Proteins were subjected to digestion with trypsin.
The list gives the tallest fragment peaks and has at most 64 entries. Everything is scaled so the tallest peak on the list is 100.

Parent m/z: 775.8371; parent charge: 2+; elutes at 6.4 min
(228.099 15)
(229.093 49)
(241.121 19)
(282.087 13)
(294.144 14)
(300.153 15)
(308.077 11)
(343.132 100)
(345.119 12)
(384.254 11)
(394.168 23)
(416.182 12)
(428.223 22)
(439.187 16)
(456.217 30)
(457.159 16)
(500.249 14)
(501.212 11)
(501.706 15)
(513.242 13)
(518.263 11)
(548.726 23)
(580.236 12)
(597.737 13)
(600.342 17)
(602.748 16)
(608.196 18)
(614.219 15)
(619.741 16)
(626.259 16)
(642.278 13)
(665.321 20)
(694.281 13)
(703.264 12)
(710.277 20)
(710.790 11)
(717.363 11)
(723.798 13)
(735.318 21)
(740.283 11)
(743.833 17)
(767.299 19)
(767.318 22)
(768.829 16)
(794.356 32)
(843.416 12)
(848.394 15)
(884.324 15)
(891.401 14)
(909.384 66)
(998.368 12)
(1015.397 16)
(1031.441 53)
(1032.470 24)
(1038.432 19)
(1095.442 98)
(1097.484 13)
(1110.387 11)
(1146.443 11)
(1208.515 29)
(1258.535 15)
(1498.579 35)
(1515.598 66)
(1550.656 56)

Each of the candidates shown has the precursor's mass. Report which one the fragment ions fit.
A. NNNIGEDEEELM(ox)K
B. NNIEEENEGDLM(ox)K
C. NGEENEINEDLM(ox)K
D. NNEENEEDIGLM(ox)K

Chosen: A (NNNIGEDEEELM(ox)K).

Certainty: high, 99%
Fragment assignments:
- 294.144: y2 +M(ox)K
- 665.321: y5 +EEL
- 794.356: y6 +E
- 909.384: y7 +D
- 1038.432: y8 +E
- 1095.442: y9 +G
- 1208.515: y10 +I
- 229.093: b2 +NN
- 343.132: b3 +N
- 456.217: b4 +I
- 513.242: b5 +G
- 642.278: b6 +E
- 1015.397: b9 +DEE
- 518.263: y4-H2O
- 439.187: b4-NH3
- 740.283: b7-NH3
- 998.368: b9-NH3
- 428.223: a4
- 743.833: precursor-CH4SO(2+)
- 767.318: precursor-NH3(2+)
- 1550.656: precursor
- 300.153: IGE internal